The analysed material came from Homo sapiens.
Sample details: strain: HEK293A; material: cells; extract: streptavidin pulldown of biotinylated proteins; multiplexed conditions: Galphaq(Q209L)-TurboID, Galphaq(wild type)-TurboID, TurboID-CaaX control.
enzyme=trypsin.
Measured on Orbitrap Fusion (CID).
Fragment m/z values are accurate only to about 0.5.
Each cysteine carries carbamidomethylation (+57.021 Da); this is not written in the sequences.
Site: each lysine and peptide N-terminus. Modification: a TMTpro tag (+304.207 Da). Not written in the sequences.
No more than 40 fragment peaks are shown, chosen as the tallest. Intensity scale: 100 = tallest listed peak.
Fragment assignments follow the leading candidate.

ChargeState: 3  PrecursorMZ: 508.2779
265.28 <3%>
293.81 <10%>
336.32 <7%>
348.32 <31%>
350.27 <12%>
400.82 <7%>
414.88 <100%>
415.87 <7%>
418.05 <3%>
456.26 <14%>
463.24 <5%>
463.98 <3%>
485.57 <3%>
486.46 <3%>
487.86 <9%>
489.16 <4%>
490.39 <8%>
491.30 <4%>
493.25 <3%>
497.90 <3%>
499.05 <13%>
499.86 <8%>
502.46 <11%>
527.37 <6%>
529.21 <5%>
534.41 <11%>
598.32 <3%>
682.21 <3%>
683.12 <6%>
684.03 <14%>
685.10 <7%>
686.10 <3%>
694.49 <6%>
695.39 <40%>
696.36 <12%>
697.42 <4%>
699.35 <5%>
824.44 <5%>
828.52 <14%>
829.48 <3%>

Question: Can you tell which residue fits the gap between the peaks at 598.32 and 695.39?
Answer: That is a gap of 97.07, so it matches proline (P) (residue mass 97.05).

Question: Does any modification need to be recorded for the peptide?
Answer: No modification to report.

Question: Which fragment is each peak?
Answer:
456.26 y_4
527.37 y_5
598.32 y_6
695.39 y_7
348.32 y_7^2
824.44 y_8
497.90 y_10^2
265.28 b_2^2
293.81 b_3^2
699.35 b_4
350.27 b_4^2
828.52 b_5
414.88 b_5^2
463.24 b_6^2
499.05 b_7^2
534.41 b_8^2
502.46 p-H2O^3
696.36 y_7 13C
829.48 b_5 13C

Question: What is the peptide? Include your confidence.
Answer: SHGLEPAAPSPR (0.99)

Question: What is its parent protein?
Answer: Proline-rich protein 12 (PRR12, Q9ULL5), residues 856 to 867.

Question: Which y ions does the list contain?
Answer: y4, y5, y6, y7, y8 and y10.